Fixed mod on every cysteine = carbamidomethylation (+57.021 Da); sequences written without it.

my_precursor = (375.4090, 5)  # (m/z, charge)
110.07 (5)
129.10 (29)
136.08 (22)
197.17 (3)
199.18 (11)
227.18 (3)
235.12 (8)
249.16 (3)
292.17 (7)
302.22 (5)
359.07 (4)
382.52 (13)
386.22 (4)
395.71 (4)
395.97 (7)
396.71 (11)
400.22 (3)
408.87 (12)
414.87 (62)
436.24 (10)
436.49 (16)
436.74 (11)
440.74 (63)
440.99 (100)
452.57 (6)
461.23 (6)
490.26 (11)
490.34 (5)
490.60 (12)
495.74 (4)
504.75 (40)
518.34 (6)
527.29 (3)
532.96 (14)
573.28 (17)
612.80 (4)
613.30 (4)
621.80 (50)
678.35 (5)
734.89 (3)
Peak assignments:
396.71  y6^2
461.23  y7^2
504.75  y8^2
573.28  y9^2
382.52  y9^3
621.80  y10^2
414.87  y10^3
678.35  y11^2
452.57  y11^3
734.89  y12^2
490.26  y12^3
532.96  y13^3
518.34  b4
495.74  y8-18^2
612.80  y10-18^2
249.16  a2
490.34  a4
199.18  internal LL-28
227.18  internal LL
235.12  internal PH
292.17  internal YK
110.07  imm H
136.08  imm Y
490.60  y12^3 isotope
613.30  y10-18^2 isotope
Ranking:
#1 LYKLLPHSEYSRPNR - 99%
Mods: none
Molecular formula: C85H133N25O23
Mass error: +4.3 ppm
Matched intensity: 55%
Bond coverage: 8 of 14
Source protein: WD repeat-containing protein 20 (WDR20, Q8TBZ3)
Protein positions: 23-37
Species: Homo sapiens
Neutral mass: 1872.009 Da
Residues the ladder does not order: L1-Y2, Y10-R15

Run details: Species of origin: Homo sapiens. The experiment used HCD for fragmentation.